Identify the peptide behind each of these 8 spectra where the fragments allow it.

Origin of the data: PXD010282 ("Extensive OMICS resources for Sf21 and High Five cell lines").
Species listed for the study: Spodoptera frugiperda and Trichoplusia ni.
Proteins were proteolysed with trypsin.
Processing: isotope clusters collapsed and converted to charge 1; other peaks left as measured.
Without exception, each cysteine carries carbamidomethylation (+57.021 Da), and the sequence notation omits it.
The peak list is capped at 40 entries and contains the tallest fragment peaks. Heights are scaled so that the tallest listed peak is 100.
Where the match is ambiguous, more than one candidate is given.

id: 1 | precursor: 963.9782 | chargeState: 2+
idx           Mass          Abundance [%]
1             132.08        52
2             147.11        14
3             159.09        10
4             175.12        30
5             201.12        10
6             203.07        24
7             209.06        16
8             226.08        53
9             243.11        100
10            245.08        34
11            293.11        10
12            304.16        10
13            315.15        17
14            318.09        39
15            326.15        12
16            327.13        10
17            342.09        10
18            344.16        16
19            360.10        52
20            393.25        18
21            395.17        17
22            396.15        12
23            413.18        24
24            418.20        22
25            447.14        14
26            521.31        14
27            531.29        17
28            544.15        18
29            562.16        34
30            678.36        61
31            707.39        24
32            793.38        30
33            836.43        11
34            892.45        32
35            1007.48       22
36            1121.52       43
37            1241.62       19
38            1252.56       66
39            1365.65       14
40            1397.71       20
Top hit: NQTSVGVYELEWQFVK (confidence 90%)
Monoisotopic mass: 1925.9523 Da | Share of listed intensity explained: 33% | Bonds covered: 9 of 15 | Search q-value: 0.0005
Annotated peaks:
y1	147.11
imm. W	159.09
b2-17	226.08
b2	243.11
b3-18	326.15
b3-17	327.13
b3	344.16
y3	393.25
b4-18	413.18
y4	521.31
y5	707.39
y6	836.43
y9	1241.62
y11	1397.71

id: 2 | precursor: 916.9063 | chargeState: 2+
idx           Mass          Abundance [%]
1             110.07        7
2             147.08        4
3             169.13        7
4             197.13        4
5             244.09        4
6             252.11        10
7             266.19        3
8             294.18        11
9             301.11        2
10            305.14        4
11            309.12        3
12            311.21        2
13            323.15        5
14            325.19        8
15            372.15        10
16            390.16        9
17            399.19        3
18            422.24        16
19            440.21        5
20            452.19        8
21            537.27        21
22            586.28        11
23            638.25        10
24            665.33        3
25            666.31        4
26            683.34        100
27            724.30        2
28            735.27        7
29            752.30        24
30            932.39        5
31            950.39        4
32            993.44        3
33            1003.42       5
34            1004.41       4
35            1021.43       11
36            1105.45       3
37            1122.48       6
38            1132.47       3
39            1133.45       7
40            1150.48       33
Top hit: HNAEGENPTAEPPVQN(deam)GA (confidence 98%)
Monoisotopic mass: 1831.7973 Da | Share of listed intensity explained: 96% | Bonds covered: 11 of 17 | Source protein: Lysine--tRNA ligase (LOC118273186, A0A9R0EMZ1) | Taxon: Spodoptera frugiperda
Annotated peaks:
imm. H	110.07
y2	147.08
int. PV-28	169.13
int. PV	197.13
y3-18	244.09
b2	252.11
int. PPV	294.18
int. GEN	301.11
b3-18	305.14
b3	323.15
int. PVQ	325.19
y4-18	372.15
y4	390.16
int. PTAE	399.19
int. PPVQ	422.24
int. PVQN(deam)	440.21
b4	452.19
int. PPVQN(deam)	537.27
y6	586.28
b6	638.25
y7-17	666.31
y7	683.34
a7	724.30
b7-17	735.27
b7	752.30
b9-18	932.39
b9	950.39
a10	993.44
b10-18	1003.42
b10-17	1004.41
b10	1021.43
a11	1122.48
b11-18	1132.47
b11-17	1133.45
b11	1150.48

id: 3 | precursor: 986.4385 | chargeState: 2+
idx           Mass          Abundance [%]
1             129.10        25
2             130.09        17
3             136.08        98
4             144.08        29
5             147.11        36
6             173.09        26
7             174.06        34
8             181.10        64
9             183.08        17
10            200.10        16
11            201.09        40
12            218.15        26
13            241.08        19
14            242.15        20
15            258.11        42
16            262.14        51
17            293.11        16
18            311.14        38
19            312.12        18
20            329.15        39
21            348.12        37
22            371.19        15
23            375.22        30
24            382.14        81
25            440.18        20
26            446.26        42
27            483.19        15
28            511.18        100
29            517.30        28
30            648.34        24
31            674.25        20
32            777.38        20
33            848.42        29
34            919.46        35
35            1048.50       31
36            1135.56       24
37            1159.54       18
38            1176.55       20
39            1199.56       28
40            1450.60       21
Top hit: YW(diox)EYVYEDSM(ox)NLIAK (confidence 40%)
Annotated peaks:
y1-18	129.10
y1-17	130.09
imm. Y	136.08
y1	147.11
y2	218.15
b2	382.14
a3	483.19
b3	511.18
b4	674.25
y10-64	1135.56
y10	1199.56

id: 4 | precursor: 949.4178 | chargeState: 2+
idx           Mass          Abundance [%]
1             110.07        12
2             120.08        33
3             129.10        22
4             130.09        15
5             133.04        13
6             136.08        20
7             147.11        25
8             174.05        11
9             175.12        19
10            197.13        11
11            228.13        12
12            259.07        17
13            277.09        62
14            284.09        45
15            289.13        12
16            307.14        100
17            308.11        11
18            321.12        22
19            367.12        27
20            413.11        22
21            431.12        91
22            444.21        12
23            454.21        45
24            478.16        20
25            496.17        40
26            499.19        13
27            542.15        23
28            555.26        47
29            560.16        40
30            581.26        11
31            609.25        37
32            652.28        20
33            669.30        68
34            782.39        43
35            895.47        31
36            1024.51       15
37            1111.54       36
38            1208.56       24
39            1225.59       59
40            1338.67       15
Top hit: N(-nh3)GEM(ox)ELNSELLNTFCK (confidence 70%)
Annotated peaks:
imm. F	120.08
y1-18	129.10
y1-17	130.09
imm. C(cam)	133.04
y1	147.11
int. LN	228.13
int. EM(ox)-18	259.07
int. EM(ox)	277.09
b3	284.09
y2-18	289.13
y2	307.14
int. FC	308.11
b4-64	367.12
b4-18	413.11
b4	431.12
int. ELNS	444.21
y3	454.21
b5-64	496.17
b5-18	542.15
y4	555.26
b5	560.16
b6-64	609.25
y5-17	652.28
y5	669.30
y6	782.39
y7	895.47
y8	1024.51
y9	1111.54
y10-17	1208.56
y10	1225.59
y11	1338.67

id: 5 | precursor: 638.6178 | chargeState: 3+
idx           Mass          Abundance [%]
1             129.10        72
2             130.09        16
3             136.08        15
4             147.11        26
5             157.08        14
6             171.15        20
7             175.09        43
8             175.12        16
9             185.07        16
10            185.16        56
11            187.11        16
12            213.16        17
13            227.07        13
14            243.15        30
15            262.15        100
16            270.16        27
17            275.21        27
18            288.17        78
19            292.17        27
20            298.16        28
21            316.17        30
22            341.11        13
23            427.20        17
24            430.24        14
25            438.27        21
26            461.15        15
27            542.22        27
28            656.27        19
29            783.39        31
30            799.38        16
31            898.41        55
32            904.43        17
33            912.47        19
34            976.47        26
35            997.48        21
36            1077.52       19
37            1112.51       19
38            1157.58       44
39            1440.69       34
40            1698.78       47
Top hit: W(ox)LEDNQDVDSEEYKK (confidence 75%)
Annotated peaks:
y1-18	129.10
y1-17	130.09
imm. Y	136.08
y1	147.11
a1	175.09
y2	275.21
a2	288.17
int. YK	292.17
b2-18	298.16
b2	316.17
b3-18	427.20
y3	438.27
int. DSEE	461.15
b4-18	542.22
b5-18	656.27
y6	783.39
y7	898.41
y8	997.48
y9	1112.51

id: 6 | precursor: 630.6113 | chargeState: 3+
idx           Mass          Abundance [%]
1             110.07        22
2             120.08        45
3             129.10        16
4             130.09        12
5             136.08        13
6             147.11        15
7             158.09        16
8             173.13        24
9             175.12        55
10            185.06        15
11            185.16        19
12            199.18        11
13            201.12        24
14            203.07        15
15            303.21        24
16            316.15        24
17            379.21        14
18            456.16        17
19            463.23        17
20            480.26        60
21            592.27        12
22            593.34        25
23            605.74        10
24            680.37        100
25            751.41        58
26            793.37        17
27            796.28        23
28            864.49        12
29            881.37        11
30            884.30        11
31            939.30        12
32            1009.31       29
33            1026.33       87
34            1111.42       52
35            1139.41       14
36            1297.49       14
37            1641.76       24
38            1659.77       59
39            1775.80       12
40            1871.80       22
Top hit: DDGSEIQENLASITGFR and a calcium ion in place of two protons (+37.947 Da), position not fixed by the fragments (confidence 90%)
Source protein: Glutaredoxin-2, mitochondrial (LOC118272111, A0A2H1WWC3) | Taxon: Spodoptera frugiperda
Annotated peaks:
imm. F	120.08
y1-17	158.09
int. SI-28	173.13
y1	175.12
int. SI	201.12
a2	203.07
y3	379.21
y4-17	463.23
y4	480.26
y16^3+	592.27
y5	593.34
y6	680.37
y7	751.41
y14-17^2+	793.37
y8	864.49
b9-17	1009.31
b9	1026.33
a10	1111.42
b10	1139.41
b12	1297.49
y15-18	1641.76
y15	1659.77

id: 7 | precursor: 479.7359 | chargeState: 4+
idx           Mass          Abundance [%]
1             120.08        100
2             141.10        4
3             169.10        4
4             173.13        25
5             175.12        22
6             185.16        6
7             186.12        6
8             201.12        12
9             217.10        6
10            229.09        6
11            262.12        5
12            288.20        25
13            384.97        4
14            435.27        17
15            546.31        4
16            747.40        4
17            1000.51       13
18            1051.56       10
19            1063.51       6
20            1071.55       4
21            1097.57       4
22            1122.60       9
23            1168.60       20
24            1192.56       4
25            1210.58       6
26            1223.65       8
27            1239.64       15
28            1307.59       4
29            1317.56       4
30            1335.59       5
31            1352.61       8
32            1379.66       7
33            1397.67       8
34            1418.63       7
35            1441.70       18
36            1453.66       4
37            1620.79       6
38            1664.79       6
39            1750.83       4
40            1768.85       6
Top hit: FNNVPVIVSTENEFIR with a calcium ion in place of two protons (+37.947 Da) (unlocalised) (confidence 40%)
Annotated peaks:
imm. F	120.08
y1	175.12
int. NN	229.09
b2	262.12
y2	288.20
y3	435.27
y4-18	546.31
b12-17	1335.59
b12	1352.61
y12	1441.70
y15-18	1750.83
y15	1768.85

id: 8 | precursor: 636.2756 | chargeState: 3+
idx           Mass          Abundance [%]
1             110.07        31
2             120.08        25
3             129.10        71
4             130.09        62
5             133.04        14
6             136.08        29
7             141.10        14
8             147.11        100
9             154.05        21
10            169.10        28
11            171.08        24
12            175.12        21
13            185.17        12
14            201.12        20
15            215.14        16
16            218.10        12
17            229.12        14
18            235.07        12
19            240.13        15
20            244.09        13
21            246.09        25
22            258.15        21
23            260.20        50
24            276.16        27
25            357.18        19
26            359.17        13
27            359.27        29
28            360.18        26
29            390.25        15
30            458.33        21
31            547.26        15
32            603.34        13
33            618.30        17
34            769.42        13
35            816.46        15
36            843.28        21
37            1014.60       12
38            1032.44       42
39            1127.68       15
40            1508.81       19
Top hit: LDEM(ox)ANEMSDCIVVLK plus an aluminium ion in place of three protons (+23.958 Da), site not determined (confidence 35%)
Annotated peaks:
y1-18	129.10
y1-17	130.09
imm. C(cam)	133.04
y1	147.11
a2	201.12
b2	229.12
y2	260.20
y3	359.27
y4	458.33
b7	843.28